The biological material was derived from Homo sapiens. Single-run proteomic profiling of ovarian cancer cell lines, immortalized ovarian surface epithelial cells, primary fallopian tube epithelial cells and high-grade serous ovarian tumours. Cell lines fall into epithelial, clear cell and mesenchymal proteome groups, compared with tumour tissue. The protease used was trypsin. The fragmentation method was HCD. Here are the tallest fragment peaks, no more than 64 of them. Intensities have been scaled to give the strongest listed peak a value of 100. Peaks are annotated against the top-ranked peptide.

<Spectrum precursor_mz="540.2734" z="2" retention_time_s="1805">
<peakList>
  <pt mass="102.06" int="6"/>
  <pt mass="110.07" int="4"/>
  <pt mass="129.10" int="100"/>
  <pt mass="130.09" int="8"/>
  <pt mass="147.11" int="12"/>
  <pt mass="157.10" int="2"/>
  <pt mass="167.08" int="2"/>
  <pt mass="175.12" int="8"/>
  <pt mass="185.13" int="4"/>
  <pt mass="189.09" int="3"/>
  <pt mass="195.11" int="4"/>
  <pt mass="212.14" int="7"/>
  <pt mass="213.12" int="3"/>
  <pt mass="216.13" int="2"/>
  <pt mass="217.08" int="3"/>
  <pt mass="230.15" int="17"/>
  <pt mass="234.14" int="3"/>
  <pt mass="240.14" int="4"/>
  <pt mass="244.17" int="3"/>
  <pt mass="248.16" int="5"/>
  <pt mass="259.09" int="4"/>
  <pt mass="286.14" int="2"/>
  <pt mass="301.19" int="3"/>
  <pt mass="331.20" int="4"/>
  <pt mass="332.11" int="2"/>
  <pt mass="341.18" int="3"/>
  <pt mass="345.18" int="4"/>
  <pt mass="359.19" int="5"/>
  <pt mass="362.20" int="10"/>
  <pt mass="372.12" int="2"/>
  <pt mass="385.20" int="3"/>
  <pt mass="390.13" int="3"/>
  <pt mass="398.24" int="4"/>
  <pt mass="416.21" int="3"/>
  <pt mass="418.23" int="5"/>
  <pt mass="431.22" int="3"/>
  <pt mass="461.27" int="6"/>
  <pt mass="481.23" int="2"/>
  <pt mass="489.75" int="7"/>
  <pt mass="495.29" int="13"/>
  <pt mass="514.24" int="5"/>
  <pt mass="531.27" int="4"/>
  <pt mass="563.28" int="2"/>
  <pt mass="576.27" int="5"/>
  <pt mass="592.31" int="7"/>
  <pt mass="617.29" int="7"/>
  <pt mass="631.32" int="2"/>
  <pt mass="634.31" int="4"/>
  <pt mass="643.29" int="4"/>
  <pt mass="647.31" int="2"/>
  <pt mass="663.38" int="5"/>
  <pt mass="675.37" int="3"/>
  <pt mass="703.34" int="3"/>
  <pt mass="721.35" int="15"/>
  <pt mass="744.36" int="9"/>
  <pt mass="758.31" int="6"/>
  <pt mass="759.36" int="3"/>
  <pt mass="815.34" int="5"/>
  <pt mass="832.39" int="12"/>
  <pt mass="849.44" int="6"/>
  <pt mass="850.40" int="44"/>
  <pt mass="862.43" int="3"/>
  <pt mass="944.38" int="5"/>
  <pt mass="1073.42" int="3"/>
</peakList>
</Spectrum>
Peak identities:
- y1, 147.11
- y2, 248.16
- y3, 362.20
- y4, 461.27
- y5, 592.31
- y6, 721.35
- y7, 850.40
- y8(2+), 489.75
- b2, 230.15
- b3, 359.19
- b7, 832.39
- y1-H2O, 129.10
- y1-NH3, 130.09
- y3-NH3, 345.18
- y6-H2O, 703.34
- y8-NH3(2+), 481.23
- b2-H2O, 212.14
- b2-NH3, 213.12
- b3-H2O, 341.18
- a3, 331.20
- parent-H2O(2+), 531.27
- int. EEM-H2O, 372.12
- int. EEM, 390.13
- imm(E), 102.06
Matches:
1) TKEEMVNTK 99%
PTMs: none
Chemical formula: C44H78N12O17S
Calculated monoisotopic mass: 1078.5329 Da
Precursor error: -0.6 ppm
Neutral mass: 1078.532 Da
Order not shown by the fragments: none
Probable second peptide in the scan: RPMEEDGEEKSPSK [z=3] - y2 234.14, b3 385.20, y4 418.23, b4 514.24, b5 643.29, y6 675.37, b8 944.38, b9 1073.42